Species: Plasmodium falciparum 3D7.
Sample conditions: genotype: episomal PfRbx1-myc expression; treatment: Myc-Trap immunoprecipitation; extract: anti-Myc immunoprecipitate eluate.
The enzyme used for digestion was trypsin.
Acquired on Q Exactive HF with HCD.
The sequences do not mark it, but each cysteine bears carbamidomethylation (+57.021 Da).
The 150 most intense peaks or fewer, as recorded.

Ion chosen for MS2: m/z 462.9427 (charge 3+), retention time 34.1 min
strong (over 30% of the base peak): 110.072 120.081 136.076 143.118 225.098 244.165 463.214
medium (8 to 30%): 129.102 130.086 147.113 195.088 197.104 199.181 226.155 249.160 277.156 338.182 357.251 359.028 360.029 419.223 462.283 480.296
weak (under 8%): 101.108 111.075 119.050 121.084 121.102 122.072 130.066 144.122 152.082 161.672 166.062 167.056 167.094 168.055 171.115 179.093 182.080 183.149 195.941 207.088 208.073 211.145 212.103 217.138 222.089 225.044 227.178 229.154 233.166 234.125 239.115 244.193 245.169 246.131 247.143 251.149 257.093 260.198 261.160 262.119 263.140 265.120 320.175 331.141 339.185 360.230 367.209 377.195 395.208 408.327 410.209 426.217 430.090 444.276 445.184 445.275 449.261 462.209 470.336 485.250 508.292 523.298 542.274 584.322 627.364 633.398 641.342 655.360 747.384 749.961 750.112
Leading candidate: GISHIFVYILPK
Estimated confidence: very strong
PTMs: none
Chemical formula: C69H107N15O15
Calculated monoisotopic mass: 1385.8071 Da
Cleavages seen: 9 of 11
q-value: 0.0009
Measured neutral mass: 1385.806 Da
Order not fixed by the main ion series: G1-I2, S3-H4
Annotation:
- 244.165: y_2
- 136.076: imm. Y
- 143.118: a_2
- 120.081: imm. F
- 225.098: int(SH)
- 110.072: imm. H
- 147.113: y_1
- 129.102: y_1-H2O
- 249.160: int(YI-CO)
- 130.086: y_1-NH3
- 338.182: int(ISH)
- 226.155: y_2-H2O
- 199.181: int(IL-CO)
- 357.251: y_3
- 277.156: int(YI)
- 197.104: int(SH-CO)
- 480.296: a_5
- 245.169: y_2 13C
- 508.292: b_5
- 655.360: b_6
- 395.208: b_4
- 261.160: int(IF)
- 263.140: int(VY)
- 121.084: imm. F 13C
- 233.166: int(IF-CO)
- 470.336: y_4
- 183.149: int(LP-CO)
- 367.209: a_4
- 485.250: int(SHIF)
- 227.178: int(IL)
- 633.398: y_5
- 247.143: int(FV)
- 410.209: int(FVY)
- 320.175: int(ISH-H2O)
- 211.145: int(LP)
- 171.115: b_2
- 360.230: int(IFV)
- 523.298: int(IFVY)
- 627.364: a_6
- 111.075: imm. H 13C
- 207.088: int(SH-H2O)
- 377.195: b_4-H2O
- 339.185: int(ISH) 13C
- 101.108: imm. K
- 144.122: a_2 13C